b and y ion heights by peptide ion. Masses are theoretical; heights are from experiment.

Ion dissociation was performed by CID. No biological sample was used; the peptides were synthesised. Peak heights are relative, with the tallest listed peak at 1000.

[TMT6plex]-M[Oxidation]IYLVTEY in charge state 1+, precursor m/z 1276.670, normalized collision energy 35
377.206[40] [b1]
490.290[80] [b2]
653.353[260] [b3]
766.437[540] [b4]
865.505[1000] [b5]
966.553[360] [b6]
1095.596[790] [b7]

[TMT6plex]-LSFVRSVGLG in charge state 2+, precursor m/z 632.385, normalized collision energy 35
189.123[10] [y2]
246.145[20] [y3]
343.254[320] [b1]
344.211[40] [y7^2]
345.213[20] [y4]
416.766[450] [b5^2]
417.745[50] [y8^2]
430.286[250] [b2]
432.245[30] [y5]
460.282[280] [b6^2]
509.816[250] [b7^2]
538.327[560] [b8^2]
577.355[340] [b3]
588.346[150] [y6]
594.869[870] [b9^2]
676.423[290] [b4]
687.415[210] [y7]
832.524[50] [b5]
834.483[380] [y8]
919.556[10] [b6]
921.515[1000] [y9]
1018.625[40] [b7]
1075.646[90] [b8]

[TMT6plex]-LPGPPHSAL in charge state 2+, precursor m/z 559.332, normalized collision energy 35
343.254[356] [b1]
414.750[685] [b6^2]
427.230[27] [y4]
458.266[1000] [b7^2]
493.785[548] [b8^2]
497.328[205] [b3]
524.283[41] [y5]
594.381[68] [b4]
621.336[82] [y6]
775.410[397] [y8]
828.493[96] [b6]

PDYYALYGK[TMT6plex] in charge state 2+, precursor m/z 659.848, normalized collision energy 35
213.087[30] [b2]
376.276[270] [y1]
433.297[890] [y2]
539.214[100] [b4]
553.808[10] [y7^2]
596.361[1000] [y3]
610.251[270] [b5]
611.321[70] [y8^2]
709.445[430] [y4]
723.335[530] [b6]
780.482[280] [y5]
886.398[440] [b7]
943.545[160] [y6]
1106.608[20] [y7]

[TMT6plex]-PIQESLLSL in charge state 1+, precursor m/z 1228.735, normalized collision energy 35
440.307[40] [b2]
568.366[110] [b3]
697.408[200] [b4]
784.440[290] [b5]
897.524[690] [b6]
1010.608[1000] [b7]
1097.640[970] [b8]

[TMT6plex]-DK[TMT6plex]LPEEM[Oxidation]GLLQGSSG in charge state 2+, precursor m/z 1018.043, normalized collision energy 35
345.197[118] [b1]
435.183[59] [y5]
548.267[59] [y6]
659.360[29] [b7^2]
687.871[147] [b8^2]
702.455[147] [b2]
744.413[441] [b9^2]
800.955[618] [b10^2]
815.539[471] [b3]
865.408[1000] [y9]
893.495[265] [b12^2]
937.011[294] [b13^2]
980.527[88] [b14^2]
994.451[29] [y10]
1041.635[147] [b5]
1170.677[177] [b6]
1220.546[206] [y12]
1317.712[88] [b7]
1333.630[29] [y13]
1487.818[147] [b9]
1600.902[147] [b10]
1690.888[59] [y14]

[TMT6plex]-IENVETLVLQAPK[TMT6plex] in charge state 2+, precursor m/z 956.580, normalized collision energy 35
343.254[50] [b1]
376.276[260] [y1]
472.297[150] [b2]
473.328[1000] [y2]
544.366[320] [y3]
586.340[160] [b3]
614.379[10] [y9^2]
672.424[240] [y4]
685.408[210] [b4]
785.508[450] [y5]
814.451[270] [b5]
884.577[280] [y6]
915.498[250] [b6]
997.661[110] [y7]
1028.583[370] [b7]
1098.708[190] [y8]
1127.651[690] [b8]
1227.751[170] [y9]
1240.735[390] [b9]
1326.819[70] [y10]
1368.794[440] [b10]
1439.831[500] [b11]
1440.862[360] [y11]
1536.883[40] [b12]
1569.905[100] [y12]

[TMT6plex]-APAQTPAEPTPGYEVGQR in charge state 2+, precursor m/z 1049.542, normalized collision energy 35
301.207[80] [b1]
360.199[20] [y3]
398.260[60] [b2]
459.267[90] [y4]
469.297[70] [b3]
588.310[40] [y5]
597.356[270] [b4]
698.403[370] [b5]
700.844[20] [y13^2]
751.373[40] [y6]
808.395[20] [y7]
866.493[90] [b7]
899.442[300] [y17^2]
905.448[330] [y8]
995.536[590] [b8]
1006.495[30] [y9]
1092.589[10] [b9]
1103.548[1000] [y10]
1193.636[160] [b10]
1232.591[80] [y11]
1303.628[50] [y12]
1347.711[10] [b12]
1400.680[950] [y13]
1501.728[200] [y14]
1510.774[30] [b13]
1629.787[30] [y15]
1639.817[80] [b14]
1700.824[20] [y16]
1738.885[30] [b15]
1795.906[10] [b16]
1797.877[510] [y17]
1923.965[40] [b17]